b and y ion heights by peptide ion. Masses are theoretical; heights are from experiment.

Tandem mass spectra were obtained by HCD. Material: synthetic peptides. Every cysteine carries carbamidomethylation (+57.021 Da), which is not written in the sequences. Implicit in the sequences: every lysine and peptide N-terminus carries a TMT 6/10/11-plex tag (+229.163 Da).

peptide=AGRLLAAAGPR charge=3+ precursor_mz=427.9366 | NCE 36
175.1190	58	y1
257.6686	50	b3²⁺
272.1717	6	y2
301.2073	10	b1
314.2106	6	b4²⁺
329.1932	22	y3
358.2288	34	b2
370.7527	4	b5²⁺
400.2303	42	y4
406.2712	20	b6²⁺
441.7898	36	b7²⁺
471.2674	52	y5
477.3083	40	b8²⁺
505.8191	100	b9²⁺
514.3299	4	b3
542.3045	86	y6
554.3455	12	b10²⁺
627.4139	8	b4
655.3886	42	y7
768.4727	32	y8
1010.6309	4	b9

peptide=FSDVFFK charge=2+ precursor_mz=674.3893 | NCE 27
376.2757	41	y1
377.2386	31	b1
464.2707	10	b2
523.3442	24	y2
579.2976	100	b3
670.4125	31	y3
678.3660	26	b4
769.4810	72	y4
825.4344	20	b5
884.5079	9	y5
971.5400	30	y6
972.5028	22	b6

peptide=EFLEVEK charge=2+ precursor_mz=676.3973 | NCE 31
359.2128	73	b1
376.2757	100	y1
505.3183	44	y2
506.2812	44	b2
604.3867	48	y3
619.3653	48	b3
733.4293	52	y4
748.4079	63	b4
846.5134	45	y5
847.4763	46	b5
976.5189	44	b6
993.5818	70	y6

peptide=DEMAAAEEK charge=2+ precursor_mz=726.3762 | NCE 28
345.1971	78	b1
376.2757	100	y1
474.2397	89	b2
505.3183	79	y2
605.2802	56	b3
634.3609	39	y3
676.3173	68	b4
705.3980	67	y4
747.3544	68	b5
776.4351	58	y5
818.3915	33	b6
847.4723	42	y6
947.4341	37	b7
978.5128	40	y7
1076.4768	34	b8
1107.5553	32	y8

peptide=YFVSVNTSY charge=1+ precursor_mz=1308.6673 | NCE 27
393.2336	25	b1
484.2038	2	y4
540.3019	49	b2
639.3704	100	b3
670.3043	1	y6
726.4024	84	b4
769.3727	2	y7
825.4708	91	b5
916.4411	5	y8
939.5137	73	b6
1040.5614	64	b7
1127.5934	48	b8

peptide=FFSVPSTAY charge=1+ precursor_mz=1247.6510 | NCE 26
377.2386	5	b1
524.3070	8	b2
538.2507	8	y5
611.3391	28	b3
637.3192	2	y6
710.4075	100	b4
807.4603	2	b5
894.4922	6	b6
995.5400	11	b7
1066.5770	17	b8

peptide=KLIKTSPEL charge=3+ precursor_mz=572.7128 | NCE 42
132.1019	18	y1
261.1445	12	y2
294.2177	80	b1²⁺
350.7597	77	b2²⁺
358.1973	100	y3
407.3018	52	b3²⁺
445.2293	12	y4
585.9307	52	b4²⁺
587.4281	68	b1
636.4545	39	b5²⁺
679.9706	45	b6²⁺
700.5121	35	b2
793.0182	14	b8²⁺
813.5963	28	b3
903.5349	34	y6
1016.6190	15	y7
1129.7030	17	y8

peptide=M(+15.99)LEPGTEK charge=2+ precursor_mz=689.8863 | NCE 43
376.2757	49	y1
377.2056	18	b1
380.7238	2	y5²⁺
490.2897	4	b2
505.3183	19	y2
606.3660	9	y3
619.3323	6	b3
663.3875	14	y4
760.4402	100	y5
889.4828	9	y6
1002.5669	6	y7

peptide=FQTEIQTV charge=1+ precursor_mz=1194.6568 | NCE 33
377.2386	25	b1
505.2972	34	b2
606.3448	21	b3
735.3875	100	b4
848.4716	47	b5
976.5301	35	b6
1077.5778	11	b7

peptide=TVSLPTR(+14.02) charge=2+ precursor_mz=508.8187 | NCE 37
189.1346	100	y1
331.2179	34	b1
387.2350	15	y3
430.2863	22	b2
500.3191	28	y4
517.3184	76	b3
587.3511	21	y5
630.4024	95	b4
686.4196	25	y6
727.4551	7	b5
828.5028	20	b6